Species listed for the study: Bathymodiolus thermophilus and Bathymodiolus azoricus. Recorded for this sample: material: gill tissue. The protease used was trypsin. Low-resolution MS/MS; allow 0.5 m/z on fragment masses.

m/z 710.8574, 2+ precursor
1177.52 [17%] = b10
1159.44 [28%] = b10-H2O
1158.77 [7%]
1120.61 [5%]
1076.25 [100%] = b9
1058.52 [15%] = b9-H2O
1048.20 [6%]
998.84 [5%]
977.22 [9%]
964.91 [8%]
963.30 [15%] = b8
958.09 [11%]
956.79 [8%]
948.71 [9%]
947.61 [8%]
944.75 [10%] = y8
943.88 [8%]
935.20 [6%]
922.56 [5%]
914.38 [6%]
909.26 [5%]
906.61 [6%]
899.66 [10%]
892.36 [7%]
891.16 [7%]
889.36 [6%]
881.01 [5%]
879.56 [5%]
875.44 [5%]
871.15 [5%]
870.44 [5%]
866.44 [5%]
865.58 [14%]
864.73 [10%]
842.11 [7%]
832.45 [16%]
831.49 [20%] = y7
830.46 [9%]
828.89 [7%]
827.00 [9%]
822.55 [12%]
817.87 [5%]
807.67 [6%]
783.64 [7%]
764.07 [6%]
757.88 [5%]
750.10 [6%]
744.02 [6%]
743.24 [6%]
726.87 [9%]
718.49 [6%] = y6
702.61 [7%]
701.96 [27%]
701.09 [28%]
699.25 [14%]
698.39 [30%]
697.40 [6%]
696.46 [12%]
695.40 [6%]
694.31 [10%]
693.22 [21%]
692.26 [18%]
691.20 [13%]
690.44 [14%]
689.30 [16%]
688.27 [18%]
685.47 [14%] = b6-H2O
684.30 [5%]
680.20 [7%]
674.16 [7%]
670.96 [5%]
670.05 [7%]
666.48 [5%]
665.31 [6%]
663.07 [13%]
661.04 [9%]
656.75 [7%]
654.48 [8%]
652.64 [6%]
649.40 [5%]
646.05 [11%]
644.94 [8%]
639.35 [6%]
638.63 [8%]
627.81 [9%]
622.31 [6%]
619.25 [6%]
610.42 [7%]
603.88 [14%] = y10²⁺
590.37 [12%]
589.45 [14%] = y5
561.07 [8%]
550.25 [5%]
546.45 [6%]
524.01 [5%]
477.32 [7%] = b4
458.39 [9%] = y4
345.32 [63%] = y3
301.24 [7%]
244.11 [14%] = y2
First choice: VDDM[+15.9949]LIEMITPK 0.99
Mods: oxidation on M4
Formula: C61H105N13O21S2
Monoisotopic mass: 1419.6989 Da
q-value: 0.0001